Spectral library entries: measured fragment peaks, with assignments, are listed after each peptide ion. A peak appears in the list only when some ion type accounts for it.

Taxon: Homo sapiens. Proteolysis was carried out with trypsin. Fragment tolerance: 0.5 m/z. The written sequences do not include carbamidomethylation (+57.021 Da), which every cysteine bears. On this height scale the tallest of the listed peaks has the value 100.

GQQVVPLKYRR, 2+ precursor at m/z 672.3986
```text
175.04:74 <y1>
186.04:31 <b2>
314.09:68 <b3>
385.17:30 <a4>
413.21:53 <b4>
466.21:22 <y7^2>
512.25:18 <b5>
580.33:24 <y9^2>
663.57:100 <p-H2O^2>
664.28:66 <p-NH3^2>
832.43:84 <y6>
833.55:19 <y6 isotope>
931.43:15 <y7>
1141.55:14 <y9-NH3 or a10>
1169.59:22 <b10>
1170.54:18 <b10 isotope>
```
Chance of being right: 0.98

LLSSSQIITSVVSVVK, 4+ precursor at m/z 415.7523
```text
147.08:49 <y1>
173.14:51 <y3^2>
246.15:32 <y2>
359.17:100 <y7^2>
488.24:35 <b5>
523.20:69 <y10^2>
587.27:28 <y11^2>
717.31:55 <y7 or y14^2>
```
Chance of being right: 0.99